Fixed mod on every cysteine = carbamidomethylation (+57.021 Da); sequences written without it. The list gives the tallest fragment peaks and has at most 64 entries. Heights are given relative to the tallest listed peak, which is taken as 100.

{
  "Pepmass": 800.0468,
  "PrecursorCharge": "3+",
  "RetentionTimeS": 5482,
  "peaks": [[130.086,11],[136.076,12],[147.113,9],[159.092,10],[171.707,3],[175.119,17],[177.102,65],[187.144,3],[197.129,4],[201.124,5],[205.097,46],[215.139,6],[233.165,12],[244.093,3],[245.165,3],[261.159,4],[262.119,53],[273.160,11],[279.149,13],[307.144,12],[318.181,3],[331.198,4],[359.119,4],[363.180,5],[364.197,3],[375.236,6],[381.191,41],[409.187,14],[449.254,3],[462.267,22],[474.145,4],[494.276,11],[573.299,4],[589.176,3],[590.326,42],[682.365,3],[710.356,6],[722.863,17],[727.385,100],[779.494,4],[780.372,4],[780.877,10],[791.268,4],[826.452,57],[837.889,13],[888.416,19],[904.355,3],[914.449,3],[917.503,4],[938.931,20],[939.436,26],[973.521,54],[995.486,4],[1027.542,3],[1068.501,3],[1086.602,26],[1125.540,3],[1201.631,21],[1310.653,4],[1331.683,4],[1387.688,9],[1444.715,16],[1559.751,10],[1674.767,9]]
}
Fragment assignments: y6+ (727.39); a2+ (177.10); y7+ (826.45); y8+ (973.52); b3+ (262.12); b2+ (205.10); y5+ (590.33); a4+ (381.19); y17++ iso1 (939.44); y9+ (1086.60); y4+ (462.27); y10+ (1201.63); y17++ (938.93); y16++ (888.42); y1+ (175.12); y13++ (722.86); y13+ (1444.72); b4+ (409.19); y15++ (837.89); internal-FI-CO (233.17); y14+ (1559.75); y12+ (1387.69); y15+ (1674.77); y6-NH3+ (710.36); y3+ (375.24); internal-IT (215.14); internal-SI (201.12); internal-FI (261.16); internal-IT-H2O (197.13); y18++ (995.49); y14++ (780.37); y5-NH3+ (573.30); internal-DGGE (359.12); internal-IT-CO (187.14); internal-GGE (244.09); y6++ (364.20); internal-GFI (318.18)
Proposed peptides: {"GFGFITTDDGGEDLFVHQSSIR": "near certain"}
PTMs: none
Molecular formula: C106H156N28O36
Monoisotopic mass: 2397.1237 Da
Error: -2.1 ppm
Intensity explained: 82%
Backbone bonds with an ion: 18 of 21
From protein: Glycine-rich protein 2b (KK1_034453, A0A151RNE5)
Residues: 21-42

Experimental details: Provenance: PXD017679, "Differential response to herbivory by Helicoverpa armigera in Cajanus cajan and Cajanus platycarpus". The specimen is from Cajanus cajan. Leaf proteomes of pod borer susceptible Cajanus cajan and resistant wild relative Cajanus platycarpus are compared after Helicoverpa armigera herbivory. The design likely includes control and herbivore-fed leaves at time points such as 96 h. Experimental condition: material: leaf. The proteins were cleaved with trypsin. Acquisition was done on Q Exactive HF.